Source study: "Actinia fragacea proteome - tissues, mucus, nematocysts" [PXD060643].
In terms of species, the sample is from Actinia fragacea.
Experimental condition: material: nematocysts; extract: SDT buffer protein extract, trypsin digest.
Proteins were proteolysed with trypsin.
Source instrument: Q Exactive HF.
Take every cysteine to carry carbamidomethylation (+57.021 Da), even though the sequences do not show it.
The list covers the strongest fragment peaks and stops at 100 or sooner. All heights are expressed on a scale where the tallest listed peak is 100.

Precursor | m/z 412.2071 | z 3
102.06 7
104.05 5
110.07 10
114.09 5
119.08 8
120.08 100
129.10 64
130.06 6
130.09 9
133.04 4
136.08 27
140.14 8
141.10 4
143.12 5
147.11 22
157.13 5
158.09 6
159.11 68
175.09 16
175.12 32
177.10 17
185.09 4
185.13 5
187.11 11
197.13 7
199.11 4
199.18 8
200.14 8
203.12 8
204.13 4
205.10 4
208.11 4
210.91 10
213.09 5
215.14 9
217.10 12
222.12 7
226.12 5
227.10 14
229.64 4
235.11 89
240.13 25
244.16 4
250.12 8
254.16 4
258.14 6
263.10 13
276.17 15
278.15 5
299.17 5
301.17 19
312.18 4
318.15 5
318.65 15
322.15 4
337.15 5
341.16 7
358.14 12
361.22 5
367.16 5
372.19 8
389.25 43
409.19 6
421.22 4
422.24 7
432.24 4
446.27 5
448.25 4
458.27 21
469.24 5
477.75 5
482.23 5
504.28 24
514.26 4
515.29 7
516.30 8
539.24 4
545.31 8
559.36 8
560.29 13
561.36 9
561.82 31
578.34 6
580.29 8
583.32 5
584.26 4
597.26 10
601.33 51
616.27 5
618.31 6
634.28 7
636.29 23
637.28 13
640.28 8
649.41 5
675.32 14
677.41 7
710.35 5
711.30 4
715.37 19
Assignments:
immonium F 120.08
a2+ 235.11
y5+ 601.33
y3+ 389.25
y1+ 175.12
y4+ 504.28
y6+ 715.37
y5++ 301.17
y2+ 276.17
b2+ 263.10
y9++ 560.29
internal-EKN 372.19
immonium E 102.06
b5+ 634.28
y7++ 422.24
y1-NH3+ 158.09
y8-H2O++ 477.75
internal-EKNP 469.24
y5-H2O+ 583.32
b5-H2O+ 616.27
Peptide matches:
* DFEKNPDLTR [99%]
Formula: C53H83N15O19
Precursor mass error: +0.4 ppm
Intensity explained: 38%
Bonds covered: 9 of 9
Protein: Phosphoinositide phospholipase C (LOC116296605, A0A6P8HYY3)
Precursor neutral mass: 1233.599 Da
Stretches of unproven order: none